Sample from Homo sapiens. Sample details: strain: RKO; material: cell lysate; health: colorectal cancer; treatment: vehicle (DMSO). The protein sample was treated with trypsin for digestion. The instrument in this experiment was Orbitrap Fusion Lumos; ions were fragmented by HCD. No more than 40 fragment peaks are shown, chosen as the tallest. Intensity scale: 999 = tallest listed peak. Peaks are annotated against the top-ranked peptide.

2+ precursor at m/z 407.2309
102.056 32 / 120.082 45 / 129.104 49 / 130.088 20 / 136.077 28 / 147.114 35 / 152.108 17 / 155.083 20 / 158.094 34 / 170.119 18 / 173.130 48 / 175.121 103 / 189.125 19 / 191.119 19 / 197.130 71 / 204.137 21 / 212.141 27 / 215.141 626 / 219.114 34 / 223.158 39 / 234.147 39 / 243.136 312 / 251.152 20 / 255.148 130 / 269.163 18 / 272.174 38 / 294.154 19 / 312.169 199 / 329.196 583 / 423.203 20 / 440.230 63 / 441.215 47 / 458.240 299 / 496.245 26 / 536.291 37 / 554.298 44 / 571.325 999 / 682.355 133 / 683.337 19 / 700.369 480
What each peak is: y1 175.121 | y2 272.174 | y3 329.196 | y4 458.240 | y5 571.325 | y6 700.369 | b2 243.136 | y1-NH3 158.094 | y2-NH3 255.148 | y3-NH3 312.169 | y4-H2O 440.230 | y4-NH3 441.215 | y5-NH3 554.298 | y6-H2O 682.355 | y6-NH3 683.337 | a2 215.141 | internal GP 155.083 | imm(E) 102.056
Best match: LELQ(+0.98)GPR, firm
Mods: deamidation on Q4; Chemical formula: C35H60N10O12; Theoretical neutral mass: 812.4392 Da; Share of listed intensity explained: 86%; Order not shown by the fragments: none